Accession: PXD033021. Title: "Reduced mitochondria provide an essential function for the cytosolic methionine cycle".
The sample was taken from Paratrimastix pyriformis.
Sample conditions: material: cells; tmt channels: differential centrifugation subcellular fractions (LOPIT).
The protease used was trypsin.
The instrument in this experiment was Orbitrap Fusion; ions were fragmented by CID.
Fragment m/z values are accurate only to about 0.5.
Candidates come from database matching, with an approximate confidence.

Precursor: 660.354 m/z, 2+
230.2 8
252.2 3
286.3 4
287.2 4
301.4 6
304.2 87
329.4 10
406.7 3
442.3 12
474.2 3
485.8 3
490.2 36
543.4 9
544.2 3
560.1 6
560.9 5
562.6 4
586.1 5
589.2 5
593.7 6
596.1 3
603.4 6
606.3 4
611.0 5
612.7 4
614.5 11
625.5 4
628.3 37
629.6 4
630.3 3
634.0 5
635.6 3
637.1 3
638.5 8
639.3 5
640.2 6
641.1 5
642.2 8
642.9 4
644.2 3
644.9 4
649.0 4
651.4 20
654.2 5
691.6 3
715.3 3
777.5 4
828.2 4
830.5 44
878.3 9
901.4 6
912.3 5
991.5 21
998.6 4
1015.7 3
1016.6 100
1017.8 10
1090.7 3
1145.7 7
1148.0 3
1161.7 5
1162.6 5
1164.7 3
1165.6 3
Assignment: [+229.1629]-VITATDADER
Reliability: near certain
Mods: a TMT 6/10/11-plex tag on the N-terminus; Chemical formula: C52[13C]4H95N14[15N]O21; Calculated mass: 1318.6931 Da; Cleavages seen: 7 of 9; Protein match: Brefeldin A-inhibited guanine nucleotide-exchange protein 2 (PAPYR_459, A0ABQ8UZJ6); Residues: 2049-2058; Termini: one end was not made by the enzyme; Residues whose order the peaks leave open: T5-D6, A7-D8
Ions assigned: 304.2: y(2) | 490.2: y(4) | 777.5: y(7) | 878.3: y(8) | 991.5: y(9) | 329.4: b(1) | 442.3: b(2) | 543.4: b(3) | 614.5: b(4) | 830.5: b(6) | 1016.6: b(8) | 1145.7: b(9) | 286.3: y(2)-H2O | 998.6: b(8)-H2O | 651.4: p-H2O 2+ | 544.2: b(3) isotope